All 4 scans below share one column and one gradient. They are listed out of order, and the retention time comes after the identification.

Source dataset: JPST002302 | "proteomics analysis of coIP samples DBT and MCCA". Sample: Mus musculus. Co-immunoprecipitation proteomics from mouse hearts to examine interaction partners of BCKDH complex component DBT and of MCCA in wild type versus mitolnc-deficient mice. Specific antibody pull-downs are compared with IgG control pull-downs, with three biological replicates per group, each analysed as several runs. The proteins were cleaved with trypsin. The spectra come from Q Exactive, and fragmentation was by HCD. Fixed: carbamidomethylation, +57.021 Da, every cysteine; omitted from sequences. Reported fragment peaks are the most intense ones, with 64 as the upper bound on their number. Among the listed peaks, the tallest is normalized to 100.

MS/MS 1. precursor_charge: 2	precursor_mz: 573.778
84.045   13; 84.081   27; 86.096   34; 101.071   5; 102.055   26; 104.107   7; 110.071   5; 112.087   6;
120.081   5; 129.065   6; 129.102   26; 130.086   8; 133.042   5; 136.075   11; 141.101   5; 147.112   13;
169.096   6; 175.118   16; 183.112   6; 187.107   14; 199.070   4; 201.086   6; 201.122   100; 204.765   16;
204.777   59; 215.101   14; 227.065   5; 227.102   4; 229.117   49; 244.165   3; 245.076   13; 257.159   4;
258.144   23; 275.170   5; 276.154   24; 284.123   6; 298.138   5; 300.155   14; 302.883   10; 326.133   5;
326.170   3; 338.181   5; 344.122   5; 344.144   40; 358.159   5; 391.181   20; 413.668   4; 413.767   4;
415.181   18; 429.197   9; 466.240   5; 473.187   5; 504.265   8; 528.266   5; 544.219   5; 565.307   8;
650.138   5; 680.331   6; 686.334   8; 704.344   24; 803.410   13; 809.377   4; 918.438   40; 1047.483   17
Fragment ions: 147.112 y1 +K | 276.154 y2 +Q(+0.98) | 391.181 y3 +D | 504.265 y4 +L | 704.344 y6 +EA | 803.410 y7 +V | 918.438 y8 +D | 1047.483 y9 +E | 229.117 b2 +VE | 344.144 b3 +D | 129.102 y1-H2O | 130.086 y1-NH3 | 258.144 y2-H2O | 686.334 y6-H2O | 326.133 b3-H2O | 201.122 a2 | 187.107 int DV-CO | 201.086 int EA | 215.101 int DV | 227.065 int ED-H2O | 245.076 int ED | 300.155 int VEA | 358.159 int LDQ(+0.98) | 415.181 int DVEA | 429.197 int EALD | 473.187 int EDVE | 84.045 imm E-H2O | 84.081 imm K-NH3 | 86.096 imm L/I | 102.055 imm E
Proposed peptides:
1. VEDVEALDQ(+0.98)K, very likely, 95%
RT: 13.6 min

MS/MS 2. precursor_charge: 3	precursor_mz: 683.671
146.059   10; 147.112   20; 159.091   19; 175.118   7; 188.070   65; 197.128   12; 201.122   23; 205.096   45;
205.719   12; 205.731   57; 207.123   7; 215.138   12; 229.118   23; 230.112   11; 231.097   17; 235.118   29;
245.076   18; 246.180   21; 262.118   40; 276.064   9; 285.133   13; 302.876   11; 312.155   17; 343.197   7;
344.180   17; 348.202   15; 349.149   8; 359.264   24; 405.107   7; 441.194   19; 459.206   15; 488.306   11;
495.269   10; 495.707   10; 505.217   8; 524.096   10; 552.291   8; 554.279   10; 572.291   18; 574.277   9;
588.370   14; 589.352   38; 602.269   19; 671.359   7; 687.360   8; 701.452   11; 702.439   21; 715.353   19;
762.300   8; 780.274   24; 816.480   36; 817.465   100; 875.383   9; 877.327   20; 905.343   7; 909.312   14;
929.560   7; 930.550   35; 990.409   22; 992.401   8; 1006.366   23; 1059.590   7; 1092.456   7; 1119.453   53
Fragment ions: 147.112 y1 +K | 246.180 y2 +V | 359.264 y3 +L | 488.306 y4 +Q(+0.98) | 589.352 y5 +T | 702.439 y6 +L | 817.465 y7 +D | 930.550 y8 +I | 1059.590 y9 +E | 348.202 b3 +IPH | 495.269 b4 +F | 552.291 b5 +G | 715.353 b6 +Y | 875.383 b7 +C | 990.409 b8 +D | 495.707 b8 2+ | 1119.453 b9 +E | 687.360 a6 | 344.180 int LTQ(+0.98) | 405.107 int CDE | 459.206 int DLTQ(+0.98) | 505.217 int HFGY | 602.269 int PHFGY | 762.300 int PHFGYC
Proposed peptides:
1. IPHFGYCDEIDLTQ(+0.98)LVK, near certain, 99%
RT: 32.9 min

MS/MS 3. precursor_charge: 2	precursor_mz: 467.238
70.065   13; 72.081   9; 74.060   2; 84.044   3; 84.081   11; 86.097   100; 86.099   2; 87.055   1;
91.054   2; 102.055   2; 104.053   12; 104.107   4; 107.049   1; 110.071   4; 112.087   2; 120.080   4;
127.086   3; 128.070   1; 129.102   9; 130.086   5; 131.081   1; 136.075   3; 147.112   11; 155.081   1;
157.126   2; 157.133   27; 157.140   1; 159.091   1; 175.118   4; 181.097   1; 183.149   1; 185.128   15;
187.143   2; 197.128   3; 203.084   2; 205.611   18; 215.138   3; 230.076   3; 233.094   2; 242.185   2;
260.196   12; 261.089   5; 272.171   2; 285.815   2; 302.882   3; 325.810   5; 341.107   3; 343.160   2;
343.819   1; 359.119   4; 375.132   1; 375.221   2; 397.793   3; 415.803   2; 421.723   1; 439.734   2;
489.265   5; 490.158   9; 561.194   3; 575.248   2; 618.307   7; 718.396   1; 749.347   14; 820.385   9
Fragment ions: 147.112 y1 +K | 260.196 y2 +I | 375.221 y3 +N(+0.98) | 489.265 y4 +N | 618.307 y5 +E | 749.347 y6 +M | 820.385 y7 +A | 185.128 b2 +LA | 129.102 y1-H2O | 130.086 y1-NH3 | 242.185 y2-H2O | 157.133 a2 | 203.084 int AM | 230.076 int NN(+0.98) | 233.094 int ME-CO | 261.089 int ME | 341.107 int ENN(+0.98)-H2O | 343.160 int NN(+0.98)I | 359.119 int ENN(+0.98) | 375.132 int MEN | 490.158 int MENN(+0.98) | 84.044 imm E-H2O | 84.081 imm K-NH3 | 86.097 imm L/I | 87.055 imm N | 102.055 imm E | 104.053 imm M
Proposed peptides:
1. LAMENN(+0.98)IK, near certain, 98%
RT: 13.2 min

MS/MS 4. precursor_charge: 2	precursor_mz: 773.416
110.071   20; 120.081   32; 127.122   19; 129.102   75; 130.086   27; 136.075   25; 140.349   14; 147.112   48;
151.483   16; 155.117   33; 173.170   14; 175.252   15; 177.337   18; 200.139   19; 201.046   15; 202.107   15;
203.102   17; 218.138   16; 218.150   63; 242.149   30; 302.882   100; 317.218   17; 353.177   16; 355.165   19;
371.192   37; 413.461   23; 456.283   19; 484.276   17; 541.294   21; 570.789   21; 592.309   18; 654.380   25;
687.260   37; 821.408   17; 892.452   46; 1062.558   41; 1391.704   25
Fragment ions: 147.112 y1 +K | 218.150 y2 +A | 317.218 y3 +V | 821.408 y9 | 892.452 y10 +A | 1062.558 y12 +GI | 1391.704 y15 +SEI | 155.117 b1 +(+26.02)-K | 242.149 b2 +S | 371.192 b3 +E | 484.276 b4 +I | 541.294 b5 +G | 654.380 b6 +I | 129.102 y1-H2O | 130.086 y1-NH3 | 200.139 y2-H2O | 353.177 b3-H2O | 570.789 b12-H2O 2+ | 127.122 a1 | 456.283 a4
Proposed peptides:
1. (+26.02)-KSEIGIAMGSGTAVAK, very likely, 90%
RT: 18.4 min